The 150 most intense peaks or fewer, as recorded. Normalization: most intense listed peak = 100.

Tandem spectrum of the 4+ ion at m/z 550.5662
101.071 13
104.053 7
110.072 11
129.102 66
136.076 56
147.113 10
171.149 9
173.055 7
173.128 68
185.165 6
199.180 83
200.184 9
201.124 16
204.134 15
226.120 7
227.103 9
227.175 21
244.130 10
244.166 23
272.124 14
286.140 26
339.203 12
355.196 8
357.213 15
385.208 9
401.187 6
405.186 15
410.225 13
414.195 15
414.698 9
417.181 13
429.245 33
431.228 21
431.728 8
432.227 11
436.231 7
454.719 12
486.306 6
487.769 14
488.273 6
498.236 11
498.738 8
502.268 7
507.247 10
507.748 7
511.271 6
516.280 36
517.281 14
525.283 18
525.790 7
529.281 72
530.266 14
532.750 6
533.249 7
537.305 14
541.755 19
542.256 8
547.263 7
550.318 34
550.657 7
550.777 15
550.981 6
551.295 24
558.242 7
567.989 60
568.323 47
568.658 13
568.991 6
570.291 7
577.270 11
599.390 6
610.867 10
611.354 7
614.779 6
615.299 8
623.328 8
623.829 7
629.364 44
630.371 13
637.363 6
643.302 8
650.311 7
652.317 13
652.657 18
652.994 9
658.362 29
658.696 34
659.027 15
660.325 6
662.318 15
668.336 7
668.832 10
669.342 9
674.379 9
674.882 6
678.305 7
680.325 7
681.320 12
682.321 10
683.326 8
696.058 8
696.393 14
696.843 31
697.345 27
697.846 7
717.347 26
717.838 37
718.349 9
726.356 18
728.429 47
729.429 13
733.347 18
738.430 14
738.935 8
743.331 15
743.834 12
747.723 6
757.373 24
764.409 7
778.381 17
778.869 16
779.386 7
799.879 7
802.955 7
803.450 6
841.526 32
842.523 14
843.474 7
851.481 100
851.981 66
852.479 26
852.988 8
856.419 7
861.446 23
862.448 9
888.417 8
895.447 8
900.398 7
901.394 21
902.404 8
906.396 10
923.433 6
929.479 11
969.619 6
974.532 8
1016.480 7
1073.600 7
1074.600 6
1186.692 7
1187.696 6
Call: LLDGVPEKSGAYKLVISPQGK
Certainty: 0.99
Modifications: none | Theoretical neutral mass: 2198.2311 Da | Matched intensity: 46% | From protein: Hyalurononglucosaminidase (Amuc_0052, B2ULA9) | Species: Akkermansia muciniphila | Observed mass: 2198.236 Da | Order not shown by the fragments: D3-V5, S9-Y12, P18-Q19
Ion assignments:
y16^2+	851.481
a2	199.180
y1-H2O	129.102
y16^2+ isotope	851.981
y16^3+	567.989
imm(Y)	136.076
y16^3+ isotope	568.323
y7	728.429
y6	629.364
y5	516.280
y19^3+ isotope	658.696
y4	429.245
y8	841.526
y19^3+	658.362
y16^2+ 2nd isotope	852.479
int. LDG	286.140
b2	227.175
b11-H2O^2+	525.283
y2	204.134
y19^3+ 2nd isotope	659.027
y5 isotope	517.281
y14^2+	738.430
int. DGV	272.124
y8 isotope	842.523
y20^3+ isotope	696.393
imm(Q)	101.071
y6 isotope	630.371
y7 isotope	729.429
y16^3+ 2nd isotope	568.658
y1	147.113
y13^2+	674.379
int. LDGV	385.208
a2 isotope	200.184
y20^3+	696.058
int. PEK	355.196
y14^2+ isotope	738.935
y16^2+ 3rd isotope	852.988
int. PEKSGA	570.291
y15^2+	802.955
y11-NH3	1186.692
y6-H2O	611.354
y16^3+ 3rd isotope	568.991
y13^2+ isotope	674.882
y11-NH3 isotope	1187.696
y9	969.619
Probably co-isolated: SLQGLHQMPMPPMGK (3+), giving b2 201.124, y4 432.227, y5 529.281, y6 660.325, y7 757.373, b7 764.409, y8 888.417, b8 895.447, y9 1016.480

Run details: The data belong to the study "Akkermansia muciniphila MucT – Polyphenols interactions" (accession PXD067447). Derived from Akkermansia muciniphila ATCC BAA-835. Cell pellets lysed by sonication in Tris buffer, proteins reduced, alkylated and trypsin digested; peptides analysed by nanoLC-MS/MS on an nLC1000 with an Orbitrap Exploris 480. Sample conditions: strain: MucT (ATCC BAA-835); material: cells; medium: basal medium; treatment: vehicle control; time: 12 h. Proteins were subjected to digestion with trypsin. Data were collected with HCD fragmentation on Orbitrap Exploris 480.